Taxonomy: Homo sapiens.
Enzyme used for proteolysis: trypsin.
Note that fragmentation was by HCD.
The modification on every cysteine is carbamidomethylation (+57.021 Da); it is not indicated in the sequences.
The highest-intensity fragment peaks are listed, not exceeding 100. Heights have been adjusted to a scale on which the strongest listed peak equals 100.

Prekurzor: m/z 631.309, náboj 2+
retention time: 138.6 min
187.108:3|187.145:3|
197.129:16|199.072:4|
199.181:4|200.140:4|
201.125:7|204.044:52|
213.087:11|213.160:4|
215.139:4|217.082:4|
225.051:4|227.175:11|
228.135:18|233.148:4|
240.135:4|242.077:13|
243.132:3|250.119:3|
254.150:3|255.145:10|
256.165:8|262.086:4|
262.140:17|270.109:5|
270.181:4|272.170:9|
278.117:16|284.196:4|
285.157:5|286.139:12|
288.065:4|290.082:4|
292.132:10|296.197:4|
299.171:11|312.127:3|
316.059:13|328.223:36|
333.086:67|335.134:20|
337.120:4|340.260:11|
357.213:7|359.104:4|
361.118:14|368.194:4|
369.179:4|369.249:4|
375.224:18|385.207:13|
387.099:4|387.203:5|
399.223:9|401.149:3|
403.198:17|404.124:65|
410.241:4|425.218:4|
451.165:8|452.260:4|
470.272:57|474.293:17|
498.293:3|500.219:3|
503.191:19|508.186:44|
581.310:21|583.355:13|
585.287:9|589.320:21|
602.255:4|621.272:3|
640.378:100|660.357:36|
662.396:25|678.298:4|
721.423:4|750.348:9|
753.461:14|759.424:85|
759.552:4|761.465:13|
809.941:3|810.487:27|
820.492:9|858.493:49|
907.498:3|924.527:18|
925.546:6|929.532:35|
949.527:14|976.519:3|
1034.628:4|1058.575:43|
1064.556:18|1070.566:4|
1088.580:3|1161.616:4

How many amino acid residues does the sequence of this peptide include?
11 residues long.

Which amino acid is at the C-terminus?
The residue is lysine (K).

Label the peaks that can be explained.
262.140 y2, 375.224 y3, 474.293 y4, 589.320 y5, 660.357 y6, 759.424 y7, 858.493 y8, 929.532 y9, 1058.575 y10, 204.044 b1, 333.086 b2, 404.124 b3, 503.191 b4, 602.255 b5, 357.213 y3-18, 270.181 internal-AVV, 286.139 internal-VAD, 385.207 internal-VVAD, 399.223 internal-EAVV

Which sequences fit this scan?
(+43.01)-CEAVVADVLDK
Match confidence: confident, 99%
Also possible: n/a

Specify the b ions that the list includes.
b1, b2, b3, b4 and b5.

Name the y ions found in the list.
y2, y3, y4, y5, y6, y7, y8, y9 and y10.